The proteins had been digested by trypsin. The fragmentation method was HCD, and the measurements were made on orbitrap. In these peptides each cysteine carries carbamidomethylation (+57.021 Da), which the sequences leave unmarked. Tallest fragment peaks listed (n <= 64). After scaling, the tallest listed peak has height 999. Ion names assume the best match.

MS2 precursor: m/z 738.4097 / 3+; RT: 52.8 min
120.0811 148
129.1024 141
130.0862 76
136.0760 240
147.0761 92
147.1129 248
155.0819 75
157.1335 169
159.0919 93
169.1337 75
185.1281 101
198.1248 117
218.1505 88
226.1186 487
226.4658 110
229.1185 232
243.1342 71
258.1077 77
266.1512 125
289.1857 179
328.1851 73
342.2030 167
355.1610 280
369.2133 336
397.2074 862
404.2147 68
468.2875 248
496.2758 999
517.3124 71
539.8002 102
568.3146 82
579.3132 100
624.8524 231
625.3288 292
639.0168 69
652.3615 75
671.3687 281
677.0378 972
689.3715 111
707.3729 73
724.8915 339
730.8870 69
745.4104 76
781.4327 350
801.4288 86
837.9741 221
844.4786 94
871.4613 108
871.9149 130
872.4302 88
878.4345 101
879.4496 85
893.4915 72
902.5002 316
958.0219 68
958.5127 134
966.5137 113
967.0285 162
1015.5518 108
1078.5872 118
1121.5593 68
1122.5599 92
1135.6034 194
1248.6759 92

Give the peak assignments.
129.1024 y1-H2O
130.0862 y1-NH3
147.1129 y1
157.1335 a2
185.1281 b2
218.1505 y2
258.1077 int(DAA)
289.1857 y3
328.1851 int(VEV)
342.2030 int(EVI)
355.1610 int(PQE)
397.2074 int(ELGP)
404.2147 y4
539.8002 y10^2
568.3146 y11^2
624.8524 y12^2
652.3615 b6
677.0378 y19^3
689.3715 y13^2
724.8915 y14^2
745.4104 y7
781.4327 y15^2
837.9741 y16^2
844.4786 y8
893.4915 y17-H2O^2
902.5002 y17^2
958.0219 y18-NH3^2
966.5137 y18^2
1078.5872 y10
1135.6034 y11

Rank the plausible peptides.
LAPQELLAELGPHVEVIDAAK
ID confidence: very strong